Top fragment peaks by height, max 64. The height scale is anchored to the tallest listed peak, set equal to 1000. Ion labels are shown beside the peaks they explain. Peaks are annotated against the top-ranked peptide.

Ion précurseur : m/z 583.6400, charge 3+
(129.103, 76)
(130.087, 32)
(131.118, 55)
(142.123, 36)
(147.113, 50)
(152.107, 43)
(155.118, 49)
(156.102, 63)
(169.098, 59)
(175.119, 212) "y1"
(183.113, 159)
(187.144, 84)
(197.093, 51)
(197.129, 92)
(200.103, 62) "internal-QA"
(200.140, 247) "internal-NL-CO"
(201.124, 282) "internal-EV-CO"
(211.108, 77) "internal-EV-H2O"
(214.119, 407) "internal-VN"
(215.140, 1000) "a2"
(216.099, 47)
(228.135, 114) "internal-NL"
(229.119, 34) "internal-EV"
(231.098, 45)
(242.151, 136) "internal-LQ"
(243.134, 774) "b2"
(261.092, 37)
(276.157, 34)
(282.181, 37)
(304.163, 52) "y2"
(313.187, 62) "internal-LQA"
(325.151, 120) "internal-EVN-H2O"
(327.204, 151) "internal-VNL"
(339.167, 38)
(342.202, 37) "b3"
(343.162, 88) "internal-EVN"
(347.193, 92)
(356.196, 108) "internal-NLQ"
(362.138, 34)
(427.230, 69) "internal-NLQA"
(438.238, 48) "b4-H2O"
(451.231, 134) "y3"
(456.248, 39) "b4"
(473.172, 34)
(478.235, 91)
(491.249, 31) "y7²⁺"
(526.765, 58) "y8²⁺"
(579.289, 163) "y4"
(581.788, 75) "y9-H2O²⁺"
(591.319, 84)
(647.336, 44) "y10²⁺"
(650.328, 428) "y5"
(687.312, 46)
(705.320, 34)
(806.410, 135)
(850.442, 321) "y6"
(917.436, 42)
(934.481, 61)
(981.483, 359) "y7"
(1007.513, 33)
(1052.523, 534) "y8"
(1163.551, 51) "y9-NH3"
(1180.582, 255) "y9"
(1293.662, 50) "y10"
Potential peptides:
* LEVNLQAMK(lac)AQFER | 75%

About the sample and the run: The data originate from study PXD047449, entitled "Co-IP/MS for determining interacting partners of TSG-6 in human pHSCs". The sample is from Homo sapiens. Recorded for this sample: material: primary hepatic stellate cells; treatment: vehicle (PBS); time: 1 h; extract: anti-His tag co-immunoprecipitation. The proteins were cleaved with trypsin. Acquisition details: instrument Orbitrap Fusion, fragmentation HCD.